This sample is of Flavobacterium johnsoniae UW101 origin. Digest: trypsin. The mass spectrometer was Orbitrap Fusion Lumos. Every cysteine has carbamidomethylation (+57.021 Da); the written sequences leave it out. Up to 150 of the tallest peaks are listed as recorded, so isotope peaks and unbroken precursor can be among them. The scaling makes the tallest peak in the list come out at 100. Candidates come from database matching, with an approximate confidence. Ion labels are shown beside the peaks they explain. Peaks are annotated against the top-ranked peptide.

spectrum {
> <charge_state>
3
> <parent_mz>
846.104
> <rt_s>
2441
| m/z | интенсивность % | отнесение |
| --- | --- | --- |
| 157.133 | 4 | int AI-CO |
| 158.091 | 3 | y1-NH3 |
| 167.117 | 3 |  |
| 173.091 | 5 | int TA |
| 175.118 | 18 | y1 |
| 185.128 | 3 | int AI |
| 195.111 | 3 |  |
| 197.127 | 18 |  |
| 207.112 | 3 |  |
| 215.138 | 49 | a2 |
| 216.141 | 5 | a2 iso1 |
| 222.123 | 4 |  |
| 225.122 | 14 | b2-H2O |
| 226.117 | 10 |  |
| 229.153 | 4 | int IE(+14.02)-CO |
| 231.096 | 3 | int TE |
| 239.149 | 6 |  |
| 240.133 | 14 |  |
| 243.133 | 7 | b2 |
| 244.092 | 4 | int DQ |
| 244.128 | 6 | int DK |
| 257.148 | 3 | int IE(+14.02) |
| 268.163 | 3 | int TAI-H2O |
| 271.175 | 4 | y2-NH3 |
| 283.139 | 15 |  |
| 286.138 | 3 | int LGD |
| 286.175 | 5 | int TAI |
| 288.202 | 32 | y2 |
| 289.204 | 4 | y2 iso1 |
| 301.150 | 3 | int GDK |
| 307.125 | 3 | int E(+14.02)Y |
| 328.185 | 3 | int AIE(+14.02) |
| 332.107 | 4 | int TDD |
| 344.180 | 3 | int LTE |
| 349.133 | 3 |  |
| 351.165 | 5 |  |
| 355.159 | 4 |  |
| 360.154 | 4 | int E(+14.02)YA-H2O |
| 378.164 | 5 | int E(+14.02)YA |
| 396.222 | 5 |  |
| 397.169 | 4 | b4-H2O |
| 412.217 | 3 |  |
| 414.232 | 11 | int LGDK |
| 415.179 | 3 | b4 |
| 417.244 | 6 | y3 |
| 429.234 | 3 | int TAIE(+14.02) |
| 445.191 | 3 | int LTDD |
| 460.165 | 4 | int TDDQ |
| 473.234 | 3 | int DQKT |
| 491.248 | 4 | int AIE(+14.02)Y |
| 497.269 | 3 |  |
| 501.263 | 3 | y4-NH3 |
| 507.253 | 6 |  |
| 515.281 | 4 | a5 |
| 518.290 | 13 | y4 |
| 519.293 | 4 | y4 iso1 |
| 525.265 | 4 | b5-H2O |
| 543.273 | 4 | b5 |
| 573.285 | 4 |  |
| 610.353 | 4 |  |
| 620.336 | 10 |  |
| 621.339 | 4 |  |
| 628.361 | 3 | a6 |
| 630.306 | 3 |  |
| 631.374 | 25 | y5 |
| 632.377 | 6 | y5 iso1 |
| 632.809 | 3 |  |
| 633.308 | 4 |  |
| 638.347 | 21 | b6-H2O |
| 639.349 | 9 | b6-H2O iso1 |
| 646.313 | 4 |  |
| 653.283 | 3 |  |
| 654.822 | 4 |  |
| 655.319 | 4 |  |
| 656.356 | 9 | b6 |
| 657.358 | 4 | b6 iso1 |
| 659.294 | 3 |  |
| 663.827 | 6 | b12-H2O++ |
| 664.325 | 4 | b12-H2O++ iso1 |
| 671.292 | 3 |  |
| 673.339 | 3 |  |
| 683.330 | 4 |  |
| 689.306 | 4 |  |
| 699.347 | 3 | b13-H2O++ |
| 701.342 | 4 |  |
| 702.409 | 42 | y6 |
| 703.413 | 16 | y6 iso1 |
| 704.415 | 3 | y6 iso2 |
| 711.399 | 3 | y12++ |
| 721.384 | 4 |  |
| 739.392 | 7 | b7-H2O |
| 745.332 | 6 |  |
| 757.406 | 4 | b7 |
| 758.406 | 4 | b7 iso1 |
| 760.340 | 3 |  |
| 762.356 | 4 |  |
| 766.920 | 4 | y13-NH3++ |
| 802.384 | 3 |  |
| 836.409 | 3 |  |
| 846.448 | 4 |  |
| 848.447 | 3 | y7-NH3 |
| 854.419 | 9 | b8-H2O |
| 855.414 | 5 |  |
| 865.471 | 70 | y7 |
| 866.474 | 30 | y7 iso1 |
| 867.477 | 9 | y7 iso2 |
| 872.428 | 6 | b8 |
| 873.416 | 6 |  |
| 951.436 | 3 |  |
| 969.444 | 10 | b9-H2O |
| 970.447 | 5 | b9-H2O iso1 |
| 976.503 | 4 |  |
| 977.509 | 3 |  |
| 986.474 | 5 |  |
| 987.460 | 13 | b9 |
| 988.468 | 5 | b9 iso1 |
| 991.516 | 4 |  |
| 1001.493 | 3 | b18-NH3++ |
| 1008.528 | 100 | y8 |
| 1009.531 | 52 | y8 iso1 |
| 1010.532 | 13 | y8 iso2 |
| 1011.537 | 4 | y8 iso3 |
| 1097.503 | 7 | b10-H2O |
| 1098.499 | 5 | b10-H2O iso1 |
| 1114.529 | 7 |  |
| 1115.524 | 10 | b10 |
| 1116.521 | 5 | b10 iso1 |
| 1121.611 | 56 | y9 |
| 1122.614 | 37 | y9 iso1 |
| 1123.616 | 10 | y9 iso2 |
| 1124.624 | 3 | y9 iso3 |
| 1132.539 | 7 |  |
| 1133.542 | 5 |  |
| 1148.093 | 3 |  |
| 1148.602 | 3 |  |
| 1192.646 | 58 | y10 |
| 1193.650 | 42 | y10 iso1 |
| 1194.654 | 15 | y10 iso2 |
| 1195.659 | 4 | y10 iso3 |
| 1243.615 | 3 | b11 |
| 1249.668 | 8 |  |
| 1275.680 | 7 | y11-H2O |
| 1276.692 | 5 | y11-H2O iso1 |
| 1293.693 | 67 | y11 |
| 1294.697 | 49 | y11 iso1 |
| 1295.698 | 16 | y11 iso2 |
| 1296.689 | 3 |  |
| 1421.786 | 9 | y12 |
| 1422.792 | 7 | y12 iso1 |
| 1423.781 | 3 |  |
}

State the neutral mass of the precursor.
In daltons, 2535.290, from (m/z − 1.00728) × 3.

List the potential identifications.
1. ELGDKLTDDQKTAIE(+14.02)YALTELR [90%]

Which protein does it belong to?
Chaperone protein DnaK (dnaK, A5FGL1), residues 546 to 567.